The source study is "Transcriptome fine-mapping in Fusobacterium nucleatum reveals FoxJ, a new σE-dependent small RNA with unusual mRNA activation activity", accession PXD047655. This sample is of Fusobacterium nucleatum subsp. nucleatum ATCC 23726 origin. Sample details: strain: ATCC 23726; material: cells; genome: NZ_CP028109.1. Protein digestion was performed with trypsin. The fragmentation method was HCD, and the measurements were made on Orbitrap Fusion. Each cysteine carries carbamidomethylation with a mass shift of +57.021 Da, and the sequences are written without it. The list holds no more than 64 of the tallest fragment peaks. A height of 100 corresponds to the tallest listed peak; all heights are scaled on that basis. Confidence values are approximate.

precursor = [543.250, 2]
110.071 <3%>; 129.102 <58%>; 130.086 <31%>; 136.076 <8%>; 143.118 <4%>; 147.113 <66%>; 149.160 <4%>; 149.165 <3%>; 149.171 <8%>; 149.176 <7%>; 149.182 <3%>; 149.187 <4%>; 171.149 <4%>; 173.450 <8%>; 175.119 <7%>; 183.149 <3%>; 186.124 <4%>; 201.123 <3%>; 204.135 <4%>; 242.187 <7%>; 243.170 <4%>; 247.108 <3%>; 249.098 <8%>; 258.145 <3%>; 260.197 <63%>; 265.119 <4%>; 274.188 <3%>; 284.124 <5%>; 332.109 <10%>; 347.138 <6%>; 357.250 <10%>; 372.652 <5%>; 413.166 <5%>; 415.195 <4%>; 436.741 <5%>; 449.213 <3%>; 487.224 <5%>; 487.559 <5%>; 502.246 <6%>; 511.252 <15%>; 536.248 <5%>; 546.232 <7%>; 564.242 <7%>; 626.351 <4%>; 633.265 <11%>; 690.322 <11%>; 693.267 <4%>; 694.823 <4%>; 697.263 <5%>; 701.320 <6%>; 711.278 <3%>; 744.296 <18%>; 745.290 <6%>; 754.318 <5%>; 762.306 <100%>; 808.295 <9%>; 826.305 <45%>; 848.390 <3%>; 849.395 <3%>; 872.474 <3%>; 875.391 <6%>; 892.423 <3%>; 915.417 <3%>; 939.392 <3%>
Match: EYRDM[Oxidation]DIK (prob. 99%)
Formula: C45H72N12O17S | Calculated mass: 1084.4859 Da | Cleavages seen: 5 of 7 | Protein: Nucleotide sugar dehydrogenase (wbtE, D5RFH2) | Position in protein: 389-396 | Protein's organism: Fusobacterium nucleatum | Precursor neutral mass: 1084.485 Da
Fragment ions: y1 = 147.113 | y2 = 260.197 | b3 = 449.213 | b4 = 564.242 | b5 = 711.278 | b6 = 826.305 | b7 = 939.392 | y1-H2O = 129.102 | y1-NH3 = 130.086 | y2-H2O = 242.187 | y2-NH3 = 243.170 | b4-H2O = 546.232 | b5-H2O = 693.267 | b5-H2O(2+) = 347.138 | b6-CH4SO = 762.306 | b6-H2O = 808.295 | b7-CH4SO = 875.391 | a2 = 265.119 | a4 = 536.248 | precursor-CH4SO(2+) = 511.252 | imm(Y) = 136.076